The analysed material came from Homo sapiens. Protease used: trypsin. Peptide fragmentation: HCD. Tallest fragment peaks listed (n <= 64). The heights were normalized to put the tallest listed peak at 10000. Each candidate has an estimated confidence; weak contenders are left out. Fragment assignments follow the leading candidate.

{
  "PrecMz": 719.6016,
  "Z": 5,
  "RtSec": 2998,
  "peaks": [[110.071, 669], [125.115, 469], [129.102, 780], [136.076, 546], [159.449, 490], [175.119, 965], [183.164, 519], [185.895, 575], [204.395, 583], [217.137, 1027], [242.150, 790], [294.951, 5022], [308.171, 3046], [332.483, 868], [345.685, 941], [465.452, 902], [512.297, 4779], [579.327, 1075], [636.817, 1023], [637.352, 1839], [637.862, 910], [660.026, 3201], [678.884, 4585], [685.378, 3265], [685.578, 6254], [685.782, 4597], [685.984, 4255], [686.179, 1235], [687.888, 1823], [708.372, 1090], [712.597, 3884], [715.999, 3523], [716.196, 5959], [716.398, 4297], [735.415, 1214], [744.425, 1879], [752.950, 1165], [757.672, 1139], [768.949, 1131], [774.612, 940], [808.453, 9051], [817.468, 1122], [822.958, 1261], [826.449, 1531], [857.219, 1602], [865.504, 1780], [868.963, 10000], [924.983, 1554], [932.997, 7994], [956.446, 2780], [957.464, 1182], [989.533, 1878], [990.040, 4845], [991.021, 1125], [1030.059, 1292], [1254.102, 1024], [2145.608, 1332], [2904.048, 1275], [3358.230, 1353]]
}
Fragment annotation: {"imm H": 110.071, "y1": 175.119, "int(LQ)": 242.150, "b3": 308.171, "y5-H2O++": 345.685, "y13+++": 512.297, "y4": 579.327, "b11++": 637.352, "y17+++": 660.026, "b12-H2O++": 678.884, "y29^5": 685.378, "y29^5 isotope": 685.578, "y29^5 2nd isotope": 685.782, "y29^5 3rd isotope": 685.984, "b12++": 687.888, "y5": 708.372, "precursor-NH3^5": 715.999, "precursor-NH3^5 isotope": 716.196, "precursor-NH3^5 2nd isotope": 716.398, "b13-H2O++": 735.415, "b13++": 744.425, "b14++": 808.453, "y15++": 868.963, "y16++": 932.997, "y17++": 989.533, "y17++ isotope": 990.040, "b18++": 1030.059}
Peptide: VAHFIHRGIELTLQIQSDTGVRATLKEFKER with an M+1 precursor
Probability correct: 90%
PTMs: none
Molecular formula: C160H262N48O46
Calculated mass: 3591.9638 Da
Share of listed intensity explained: 69%
Protein: Serine hydroxymethyltransferase, cytosolic (SHMT1, P34896)
Measured neutral mass: 3592.972 Da (M+1 peak)
Stretches of unproven order: V1-A2, F4-L11, S17-D18, T19-K26, F28-E30